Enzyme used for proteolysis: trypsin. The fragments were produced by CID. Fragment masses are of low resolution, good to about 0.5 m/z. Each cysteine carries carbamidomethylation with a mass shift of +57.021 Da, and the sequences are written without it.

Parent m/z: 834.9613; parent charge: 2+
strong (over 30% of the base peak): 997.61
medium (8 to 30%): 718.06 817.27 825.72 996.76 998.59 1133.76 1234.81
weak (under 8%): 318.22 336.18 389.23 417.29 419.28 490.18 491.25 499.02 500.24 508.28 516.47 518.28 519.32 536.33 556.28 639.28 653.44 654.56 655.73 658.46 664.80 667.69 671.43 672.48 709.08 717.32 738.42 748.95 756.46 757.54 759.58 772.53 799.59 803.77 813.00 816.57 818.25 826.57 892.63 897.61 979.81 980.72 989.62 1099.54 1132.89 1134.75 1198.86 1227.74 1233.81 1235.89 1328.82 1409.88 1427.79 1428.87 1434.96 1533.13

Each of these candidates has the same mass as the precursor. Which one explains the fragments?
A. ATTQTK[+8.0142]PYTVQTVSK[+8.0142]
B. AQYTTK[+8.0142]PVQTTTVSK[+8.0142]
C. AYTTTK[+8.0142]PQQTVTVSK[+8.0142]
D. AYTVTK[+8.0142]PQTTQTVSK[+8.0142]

AYTVTK[+8.0142]PQTTQTVSK[+8.0142] (D). Matched b and y ion counts: 9 for A, 9 for B, 10 for C and 21 for D.

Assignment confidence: almost certain, 99%
Fragment ions: 997.61 = y9, 718.06 = y13^2, 825.72 = precursor-18^2, 1133.76 = y10, 1234.81 = y11, 318.22 = b3-18, 417.29 = b4-18, 536.33 = b5, 518.28 = b5-18, 1427.79 = b13, 336.18 = b3, 1434.96 = y13, 709.08 = y13-18^2, 1328.82 = b12, 671.43 = y6, 1235.89 = y11 M+1, 653.44 = y6-18, 1227.74 = b11, 1409.88 = b13-18, 772.53 = y7, 1428.87 = b13 M+1, 519.32 = b5-18 M+1, 1134.75 = y10 M+1